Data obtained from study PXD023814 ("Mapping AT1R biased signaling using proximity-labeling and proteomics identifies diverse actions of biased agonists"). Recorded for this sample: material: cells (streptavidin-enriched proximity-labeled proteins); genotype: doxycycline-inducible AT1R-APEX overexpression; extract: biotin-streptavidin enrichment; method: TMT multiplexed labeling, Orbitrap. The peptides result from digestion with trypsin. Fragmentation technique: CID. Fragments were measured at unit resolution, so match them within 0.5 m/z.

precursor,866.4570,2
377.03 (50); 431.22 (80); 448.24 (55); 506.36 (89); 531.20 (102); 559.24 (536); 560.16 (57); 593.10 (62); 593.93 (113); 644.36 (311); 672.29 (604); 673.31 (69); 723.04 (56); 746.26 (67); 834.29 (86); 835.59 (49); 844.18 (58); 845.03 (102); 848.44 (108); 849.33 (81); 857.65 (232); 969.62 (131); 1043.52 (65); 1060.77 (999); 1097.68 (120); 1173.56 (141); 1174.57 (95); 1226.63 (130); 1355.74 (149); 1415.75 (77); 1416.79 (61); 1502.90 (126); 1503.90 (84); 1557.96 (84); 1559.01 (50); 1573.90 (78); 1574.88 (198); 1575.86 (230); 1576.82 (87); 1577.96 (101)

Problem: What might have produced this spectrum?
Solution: (+229.16)-SGGQLPSLQEETTR (confidence 99%)

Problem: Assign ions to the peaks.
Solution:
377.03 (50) y3+; 431.22 (80) b3+; 448.24 (55) unassigned; 506.36 (89) y4+; 531.20 (102) a4+ or y9++; 559.24 (536) b4+; 560.16 (57) b4+ isotope; 593.10 (62) unassigned; 593.93 (113) unassigned; 644.36 (311) a5+; 672.29 (604) b5+; 673.31 (69) b5+ isotope; 723.04 (56) unassigned; 746.26 (67) y6-NH3+; 834.29 (86) unassigned; 835.59 (49) unassigned; 844.18 (58) unassigned; 845.03 (102) unassigned; 848.44 (108) unassigned; 849.33 (81) unassigned; 857.65 (232) p-H2O++; 969.62 (131) b8+; 1043.52 (65) y9-NH3+; 1060.77 (999) y9+; 1097.68 (120) b9+; 1173.56 (141) y10+; 1174.57 (95) y10+ isotope; 1226.63 (130) b10+; 1355.74 (149) b11+; 1415.75 (77) y13+; 1416.79 (61) y13+ isotope; 1502.90 (126) unassigned; 1503.90 (84) unassigned; 1557.96 (84) b13+; 1559.01 (50) b13+ isotope; 1573.90 (78) unassigned; 1574.88 (198) unassigned; 1575.86 (230) unassigned; 1576.82 (87) unassigned; 1577.96 (101) unassigned